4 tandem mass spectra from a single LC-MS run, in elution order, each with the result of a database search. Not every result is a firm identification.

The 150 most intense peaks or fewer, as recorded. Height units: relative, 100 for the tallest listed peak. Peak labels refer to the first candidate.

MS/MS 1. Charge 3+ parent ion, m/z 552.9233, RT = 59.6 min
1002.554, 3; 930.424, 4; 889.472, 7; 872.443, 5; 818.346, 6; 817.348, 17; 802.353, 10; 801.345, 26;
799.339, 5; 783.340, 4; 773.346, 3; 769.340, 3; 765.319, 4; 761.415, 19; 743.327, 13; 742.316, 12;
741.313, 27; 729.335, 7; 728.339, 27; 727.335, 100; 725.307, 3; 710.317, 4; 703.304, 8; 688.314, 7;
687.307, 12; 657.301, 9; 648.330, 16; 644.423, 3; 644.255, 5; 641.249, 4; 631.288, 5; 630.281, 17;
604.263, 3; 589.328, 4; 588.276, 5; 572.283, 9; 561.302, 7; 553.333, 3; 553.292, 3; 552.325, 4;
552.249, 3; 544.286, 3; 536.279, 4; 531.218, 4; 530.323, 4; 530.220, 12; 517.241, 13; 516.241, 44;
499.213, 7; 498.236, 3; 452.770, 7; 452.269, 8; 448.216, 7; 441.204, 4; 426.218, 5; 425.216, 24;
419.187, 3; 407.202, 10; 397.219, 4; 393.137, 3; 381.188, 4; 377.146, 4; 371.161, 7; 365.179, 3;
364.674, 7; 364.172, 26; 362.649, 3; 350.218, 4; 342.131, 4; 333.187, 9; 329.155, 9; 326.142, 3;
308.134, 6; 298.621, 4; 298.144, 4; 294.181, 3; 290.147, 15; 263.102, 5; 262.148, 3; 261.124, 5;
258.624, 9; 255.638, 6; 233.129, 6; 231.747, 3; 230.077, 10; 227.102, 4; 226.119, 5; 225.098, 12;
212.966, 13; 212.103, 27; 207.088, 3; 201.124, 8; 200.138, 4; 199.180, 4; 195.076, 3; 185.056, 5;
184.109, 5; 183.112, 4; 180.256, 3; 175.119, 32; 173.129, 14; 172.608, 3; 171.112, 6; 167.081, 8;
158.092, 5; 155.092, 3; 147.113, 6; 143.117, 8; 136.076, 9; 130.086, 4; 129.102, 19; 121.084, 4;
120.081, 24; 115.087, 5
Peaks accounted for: none
First choice: unassigned

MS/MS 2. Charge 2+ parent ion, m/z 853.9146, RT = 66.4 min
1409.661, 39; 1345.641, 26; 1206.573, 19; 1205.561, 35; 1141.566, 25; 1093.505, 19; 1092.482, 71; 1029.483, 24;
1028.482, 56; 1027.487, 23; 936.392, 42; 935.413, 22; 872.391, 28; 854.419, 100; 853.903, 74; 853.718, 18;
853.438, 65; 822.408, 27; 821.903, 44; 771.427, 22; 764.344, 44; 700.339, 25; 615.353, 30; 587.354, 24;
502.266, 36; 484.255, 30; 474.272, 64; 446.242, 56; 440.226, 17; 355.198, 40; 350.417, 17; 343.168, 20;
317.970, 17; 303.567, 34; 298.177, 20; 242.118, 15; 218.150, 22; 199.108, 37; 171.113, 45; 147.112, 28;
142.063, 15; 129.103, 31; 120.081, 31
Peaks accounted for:
147.112 → y1
218.150 → y2
446.242 → y4
764.344 → y7
936.392 → y9
1092.482 → y11
1205.561 → y12
1409.661 → y14
199.108 → b2
298.177 → b3
355.198 → b4
502.266 → b5
615.353 → b6
129.103 → y1-H2O
872.391 → y9-CH4SO
1028.482 → y11-CH4SO
1141.566 → y12-CH4SO
484.255 → b5-H2O
171.113 → a2
474.272 → a5
587.354 → a6
120.081 → immonium F
1029.483 → y11-CH4SO isotope
1206.573 → y12 isotope
First choice: TPVGFIGVGN(deam)M(ox)GNPMAK (confidence 90%); alternatively TPVGFIGVGNM(ox)GN(deam)PMAK (confidence 5%)

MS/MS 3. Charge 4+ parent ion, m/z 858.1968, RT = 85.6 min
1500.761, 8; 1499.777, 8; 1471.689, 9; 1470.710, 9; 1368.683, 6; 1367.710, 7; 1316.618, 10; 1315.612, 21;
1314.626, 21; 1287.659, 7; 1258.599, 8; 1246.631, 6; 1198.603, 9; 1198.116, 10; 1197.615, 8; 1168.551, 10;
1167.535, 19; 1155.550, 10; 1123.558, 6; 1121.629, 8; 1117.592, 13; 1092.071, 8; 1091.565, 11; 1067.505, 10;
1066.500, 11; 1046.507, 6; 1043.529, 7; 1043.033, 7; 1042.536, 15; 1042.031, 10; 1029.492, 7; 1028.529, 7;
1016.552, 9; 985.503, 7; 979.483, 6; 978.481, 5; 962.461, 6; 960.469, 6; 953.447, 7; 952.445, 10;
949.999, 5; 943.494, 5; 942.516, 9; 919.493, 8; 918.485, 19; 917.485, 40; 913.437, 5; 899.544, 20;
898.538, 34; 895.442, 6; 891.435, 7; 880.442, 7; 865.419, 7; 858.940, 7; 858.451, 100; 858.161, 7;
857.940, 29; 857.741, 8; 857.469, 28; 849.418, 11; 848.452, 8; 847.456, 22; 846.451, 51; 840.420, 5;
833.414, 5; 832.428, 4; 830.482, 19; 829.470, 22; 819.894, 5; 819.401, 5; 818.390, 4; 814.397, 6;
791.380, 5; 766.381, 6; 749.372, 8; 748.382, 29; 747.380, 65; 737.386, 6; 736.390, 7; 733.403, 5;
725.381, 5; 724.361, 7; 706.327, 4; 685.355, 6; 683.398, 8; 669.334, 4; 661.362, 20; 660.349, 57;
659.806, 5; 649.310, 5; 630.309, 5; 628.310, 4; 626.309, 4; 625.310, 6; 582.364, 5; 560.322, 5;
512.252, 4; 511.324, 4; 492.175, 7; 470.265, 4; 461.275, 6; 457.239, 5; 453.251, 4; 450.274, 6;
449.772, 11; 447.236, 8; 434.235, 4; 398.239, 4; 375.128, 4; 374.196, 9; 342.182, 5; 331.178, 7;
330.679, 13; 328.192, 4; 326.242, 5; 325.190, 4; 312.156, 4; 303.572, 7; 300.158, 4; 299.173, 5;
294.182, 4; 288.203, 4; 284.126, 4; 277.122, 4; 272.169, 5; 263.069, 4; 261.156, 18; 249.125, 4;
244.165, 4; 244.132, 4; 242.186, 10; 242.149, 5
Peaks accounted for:
660.349 → y5
330.679 → y5++
747.380 → y6
374.196 → y6++
846.451 → y7
917.485 → y8
1016.552 → y9
1117.592 → y10
1246.631 → y11
242.186 → b2
1121.629 → b11
1499.777 → b14
1042.031 → b20++
1091.565 → b21++
840.420 → b16-H2O++
891.435 → b17-NH3++
1197.615 → b23-H2O++
284.126 → internal PAD
342.182 → internal PPF
331.178 → y5++ isotope
748.382 → y6 isotope
847.456 → y7 isotope
848.452 → y7 2nd isotope
918.485 → y8 isotope
919.493 → y8 2nd isotope
1042.536 → b20++ isotope
1043.033 → b20++ 2nd isotope
1043.529 → b20++ 3rd isotope
1092.071 → b21++ isotope
1198.116 → b23-H2O++ isotope
First choice: LKPPFPADVGVFGC(pam)PTTVANVETVAVSPTIC(pam)R selected as M+2 (confidence 70%); alternatively LKPPFPADVGVFGC(pam)PTTVAN(deam)VETVAVSPTIC(pam)R selected as M+1 (confidence 20%)

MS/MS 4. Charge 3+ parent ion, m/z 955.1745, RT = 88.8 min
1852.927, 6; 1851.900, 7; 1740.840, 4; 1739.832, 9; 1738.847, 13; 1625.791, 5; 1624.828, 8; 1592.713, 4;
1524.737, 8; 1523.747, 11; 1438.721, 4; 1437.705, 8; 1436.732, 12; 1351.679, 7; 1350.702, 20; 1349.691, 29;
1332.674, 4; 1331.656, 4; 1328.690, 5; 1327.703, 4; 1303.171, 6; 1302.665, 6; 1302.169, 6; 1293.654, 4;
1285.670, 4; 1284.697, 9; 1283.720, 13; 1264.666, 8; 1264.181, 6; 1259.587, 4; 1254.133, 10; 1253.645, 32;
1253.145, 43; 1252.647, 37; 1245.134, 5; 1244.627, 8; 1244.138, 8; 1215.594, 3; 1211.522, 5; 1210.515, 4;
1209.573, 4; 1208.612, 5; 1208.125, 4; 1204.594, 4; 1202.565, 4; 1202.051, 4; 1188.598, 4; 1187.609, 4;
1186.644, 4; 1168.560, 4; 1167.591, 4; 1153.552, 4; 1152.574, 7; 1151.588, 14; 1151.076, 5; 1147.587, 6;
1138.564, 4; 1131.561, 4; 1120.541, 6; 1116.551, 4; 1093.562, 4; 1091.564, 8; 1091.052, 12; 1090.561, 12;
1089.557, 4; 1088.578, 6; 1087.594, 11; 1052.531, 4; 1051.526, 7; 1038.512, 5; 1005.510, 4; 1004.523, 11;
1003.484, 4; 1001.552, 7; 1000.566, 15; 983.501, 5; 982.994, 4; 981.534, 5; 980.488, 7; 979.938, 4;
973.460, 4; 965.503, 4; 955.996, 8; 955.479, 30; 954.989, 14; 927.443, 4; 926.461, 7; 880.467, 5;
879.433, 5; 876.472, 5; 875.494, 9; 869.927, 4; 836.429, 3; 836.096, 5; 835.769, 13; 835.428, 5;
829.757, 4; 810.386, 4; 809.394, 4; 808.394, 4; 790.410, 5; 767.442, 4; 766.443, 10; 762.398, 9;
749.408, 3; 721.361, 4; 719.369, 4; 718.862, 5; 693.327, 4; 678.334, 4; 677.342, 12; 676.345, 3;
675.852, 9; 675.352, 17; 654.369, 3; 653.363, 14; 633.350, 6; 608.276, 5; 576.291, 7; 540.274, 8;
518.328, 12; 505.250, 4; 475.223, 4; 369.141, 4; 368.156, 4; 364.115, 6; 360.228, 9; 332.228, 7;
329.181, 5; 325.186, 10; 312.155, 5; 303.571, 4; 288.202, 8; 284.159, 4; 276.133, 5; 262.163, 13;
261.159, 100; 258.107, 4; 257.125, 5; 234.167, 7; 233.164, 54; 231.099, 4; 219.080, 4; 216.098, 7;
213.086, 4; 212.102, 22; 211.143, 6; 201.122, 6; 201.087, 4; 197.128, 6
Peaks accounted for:
332.228 → y3
518.328 → y5
633.350 → y6
762.398 → y7
875.494 → y8
1004.523 → y9
1151.588 → y10
576.291 → y10++
1252.647 → y11
1349.691 → y12
675.352 → y12++
1436.732 → y13
718.862 → y13++
1523.747 → y14
1624.828 → y15
1738.847 → y16
869.927 → y16++
1851.900 → y17
926.461 → y17++
982.994 → y18++
1090.561 → y20++
835.428 → y23+++
1302.169 → y24++
261.159 → b2
360.228 → b3
1331.656 → y12-H2O
1038.512 → y19-NH3++
1138.564 → y21-NH3++
1244.138 → y23-NH3++
1293.654 → y24-NH3++
233.164 → a2
197.128 → internal VP
201.122 → internal IS
212.102 → internal PN
216.098 → internal SQ
325.186 → internal PNI
329.181 → internal ISQ
540.274 → internal PNISQ
653.363 → internal PNISQL
234.167 → a2 isotope
262.163 → b2 isotope
654.369 → internal PNISQL isotope
675.852 → y12++ isotope
719.369 → y13++ isotope
835.769 → y23+++ isotope
983.501 → y18++ isotope
1253.645 → y11 isotope
1302.665 → y24++ isotope
1303.171 → y24++ 2nd isotope
1350.702 → y12 isotope
First choice: IFVPNISQLLNTSSPTFELEDSVGKK (confidence 99%)

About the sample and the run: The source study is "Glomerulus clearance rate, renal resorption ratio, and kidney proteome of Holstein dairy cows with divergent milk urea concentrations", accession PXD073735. Sample organism: Bos taurus. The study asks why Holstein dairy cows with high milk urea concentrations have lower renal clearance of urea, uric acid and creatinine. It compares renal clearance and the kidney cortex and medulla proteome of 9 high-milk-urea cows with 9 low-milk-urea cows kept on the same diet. Sample conditions: strain: German Holstein; material: kidney cortex and medulla; medium: total mixed ration, 15% crude protein. Protease for the digest: trypsin. Spectrometer: Q Exactive HF.